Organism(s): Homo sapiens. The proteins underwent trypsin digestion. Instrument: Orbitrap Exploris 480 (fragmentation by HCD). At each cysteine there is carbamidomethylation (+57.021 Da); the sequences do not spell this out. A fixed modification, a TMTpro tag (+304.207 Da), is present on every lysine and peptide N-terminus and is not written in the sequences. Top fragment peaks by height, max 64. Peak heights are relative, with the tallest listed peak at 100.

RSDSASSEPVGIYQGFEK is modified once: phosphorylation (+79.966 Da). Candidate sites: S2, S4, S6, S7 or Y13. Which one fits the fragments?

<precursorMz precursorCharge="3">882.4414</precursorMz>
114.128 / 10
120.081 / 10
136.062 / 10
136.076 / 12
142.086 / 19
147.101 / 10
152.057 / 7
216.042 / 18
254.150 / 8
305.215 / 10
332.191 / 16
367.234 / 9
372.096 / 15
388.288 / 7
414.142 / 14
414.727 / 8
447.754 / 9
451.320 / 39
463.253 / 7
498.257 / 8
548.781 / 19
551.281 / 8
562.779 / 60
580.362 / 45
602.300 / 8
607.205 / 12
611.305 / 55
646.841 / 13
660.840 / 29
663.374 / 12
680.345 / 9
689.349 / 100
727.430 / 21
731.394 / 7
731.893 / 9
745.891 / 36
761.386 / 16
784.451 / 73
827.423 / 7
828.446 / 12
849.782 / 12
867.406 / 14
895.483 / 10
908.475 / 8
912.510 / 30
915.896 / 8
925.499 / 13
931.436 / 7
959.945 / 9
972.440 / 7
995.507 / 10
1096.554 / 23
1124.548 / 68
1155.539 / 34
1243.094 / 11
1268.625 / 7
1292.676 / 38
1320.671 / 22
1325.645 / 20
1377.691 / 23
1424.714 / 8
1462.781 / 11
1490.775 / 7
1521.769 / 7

The site turns out to be Y13: RSDSASSEPVGIY(+79.97)QGFEK. The assignment to Y13 agrees with b8++ at 562.779, b11++ at 689.349 and b8 at 1124.548, while the assignment to S7 does not. When tested against b8++ at 562.779, b11++ at 689.349 and b8 at 1124.548, the placement at Y13 holds and the placement at S6 does not. The ions b8++ at 562.779, b11++ at 689.349 and b8 at 1124.548 fit Y13 and not S4.

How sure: almost certain
Fragment matches:
120.081 → immonium F
136.076 → immonium Y
216.042 → immonium Y(ph)
254.150 → int PVG
305.215 → intact tag
332.191 → b3++
367.234 → int PVGI
372.096 → int Y(+79.97)Q
414.142 → int GIY(+79.97)
447.754 → y5-H2O++
451.320 → y1
498.257 → b7++
562.779 → b8++
580.362 → y2
602.300 → b9-H2O++
611.305 → b9++
660.840 → b10++
663.374 → b3
680.345 → b11-H2O++
689.349 → b11++
727.430 → y3
745.891 → b12++
761.386 → y10++
784.451 → y4
849.782 → p-H3PO4+++
867.406 → b13++
895.483 → y5-NH3
908.475 → b6
912.510 → y5
931.436 → b14++
959.945 → b15++
995.507 → b7
1096.554 → a8
1124.548 → b8
1155.539 → y6
1268.625 → y7
1292.676 → a10
1320.671 → b10
1325.645 → y8
1377.691 → b11
1424.714 → y9
1462.781 → a12
1490.775 → b12
1521.769 → y10